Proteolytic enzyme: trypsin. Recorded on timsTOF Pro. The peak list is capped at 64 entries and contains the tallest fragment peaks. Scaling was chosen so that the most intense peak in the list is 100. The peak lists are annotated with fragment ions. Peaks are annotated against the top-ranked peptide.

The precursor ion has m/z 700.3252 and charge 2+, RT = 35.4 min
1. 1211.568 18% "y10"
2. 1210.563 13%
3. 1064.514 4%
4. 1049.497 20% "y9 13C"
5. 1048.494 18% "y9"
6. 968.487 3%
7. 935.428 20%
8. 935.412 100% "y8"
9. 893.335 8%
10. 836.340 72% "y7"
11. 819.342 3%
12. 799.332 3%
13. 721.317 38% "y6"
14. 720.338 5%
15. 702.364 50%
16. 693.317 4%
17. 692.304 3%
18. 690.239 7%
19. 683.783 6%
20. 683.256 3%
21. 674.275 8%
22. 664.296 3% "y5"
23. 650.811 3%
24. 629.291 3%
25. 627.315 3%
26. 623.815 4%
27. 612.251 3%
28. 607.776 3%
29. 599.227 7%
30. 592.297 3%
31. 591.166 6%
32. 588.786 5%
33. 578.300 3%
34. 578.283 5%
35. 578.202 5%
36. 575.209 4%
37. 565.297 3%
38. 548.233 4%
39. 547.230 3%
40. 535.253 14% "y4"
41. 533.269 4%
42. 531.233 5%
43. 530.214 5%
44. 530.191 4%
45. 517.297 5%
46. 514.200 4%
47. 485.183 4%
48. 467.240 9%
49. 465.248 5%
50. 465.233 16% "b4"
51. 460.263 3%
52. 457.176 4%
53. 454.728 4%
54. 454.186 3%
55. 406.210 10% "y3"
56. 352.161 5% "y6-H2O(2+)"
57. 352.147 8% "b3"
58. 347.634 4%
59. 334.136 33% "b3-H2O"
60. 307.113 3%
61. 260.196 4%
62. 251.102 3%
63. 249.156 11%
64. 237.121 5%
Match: STYIVDGEEC[Carbamidomethyl]VK
ID confidence: high, 99%
Mods: carbamidomethylation on C10
Elemental formula: C59H94N14O23S
Calculated mass: 1398.6337 Da
Cleavages seen: 8 of 11
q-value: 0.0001
Order taken from the database: S1-T2, C10-K12